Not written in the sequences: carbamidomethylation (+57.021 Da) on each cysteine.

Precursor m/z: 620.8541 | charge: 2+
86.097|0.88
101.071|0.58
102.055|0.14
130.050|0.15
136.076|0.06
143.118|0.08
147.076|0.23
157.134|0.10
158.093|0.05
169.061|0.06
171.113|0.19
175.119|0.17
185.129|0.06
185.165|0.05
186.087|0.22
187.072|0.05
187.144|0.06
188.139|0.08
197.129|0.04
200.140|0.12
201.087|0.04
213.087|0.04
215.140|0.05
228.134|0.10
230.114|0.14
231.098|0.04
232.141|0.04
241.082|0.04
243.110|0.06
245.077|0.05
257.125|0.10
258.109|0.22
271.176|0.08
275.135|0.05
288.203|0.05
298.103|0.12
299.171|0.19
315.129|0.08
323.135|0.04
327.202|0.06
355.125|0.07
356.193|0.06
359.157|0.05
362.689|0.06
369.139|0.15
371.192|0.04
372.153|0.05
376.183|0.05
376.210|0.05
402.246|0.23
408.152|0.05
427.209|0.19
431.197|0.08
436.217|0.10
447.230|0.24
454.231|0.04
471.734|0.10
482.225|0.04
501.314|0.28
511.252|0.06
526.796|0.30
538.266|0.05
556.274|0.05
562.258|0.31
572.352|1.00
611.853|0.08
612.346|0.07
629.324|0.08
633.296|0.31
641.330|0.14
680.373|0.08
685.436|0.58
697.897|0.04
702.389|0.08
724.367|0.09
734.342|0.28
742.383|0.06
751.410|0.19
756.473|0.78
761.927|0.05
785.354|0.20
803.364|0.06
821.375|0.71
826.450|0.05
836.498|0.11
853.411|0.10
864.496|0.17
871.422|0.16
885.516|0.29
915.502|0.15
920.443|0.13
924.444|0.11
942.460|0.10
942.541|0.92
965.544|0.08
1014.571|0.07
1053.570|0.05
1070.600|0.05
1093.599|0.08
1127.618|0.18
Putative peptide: LGQGEAIAVNLR (prob. 0.99)
Elemental formula: C53H93N17O17
Theoretical neutral mass: 1239.6935 Da
Explained intensity: 56%
Bond coverage: 11 of 11
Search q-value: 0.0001
Source protein: Acetyl-coenzyme A carboxylase carboxyl transferase subunit alpha (accA, P74638)
Observed mass: 1239.694 Da
Annotation: immonium L/I at 86.097, immonium Q at 101.071, immonium E at 102.055, a2 at 143.118, int AI-CO at 157.134, y1-NH3 at 158.093, int GE-H2O at 169.061, b2 at 171.113, y1 at 175.119, int AI at 185.129, int GQ at 186.087, int GE at 187.072, int NL-CO at 200.140, int EA at 201.087, int NL at 228.134, int GQG at 243.110, int GEA at 258.109, a3 at 271.176, y2 at 288.203, b3 at 299.171, int QGE at 315.129, int VNL at 327.202, b4 at 356.193, int GEAI at 371.192, int GQGE at 372.153, y3 at 402.246, y4 at 501.314, y10-H2O^2+ at 526.796, b6-H2O at 538.266, b6 at 556.274, y5 at 572.352, prec-H2O^2+ at 611.853, prec-NH3^2+ at 612.346, y6 at 685.436, y7 at 756.473, y8 at 885.516, y9 at 942.541, y10-NH3 at 1053.570, y10 at 1070.600, y11 at 1127.618

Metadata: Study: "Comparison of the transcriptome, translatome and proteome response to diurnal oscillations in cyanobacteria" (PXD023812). The biological source of the sample is Synechocystis sp. PCC 6803 substr. GT-I. Conditions of this sample: strain: PCC 6803 substrain GT-I; material: cells; medium: BG-11; setting: turbidostat photobioreactor, artificial day-night light regime, 7% CO2. Peptides were generated by digestion with trypsin. Tandem mass spectra were obtained on Q Exactive HF by means of HCD fragmentation.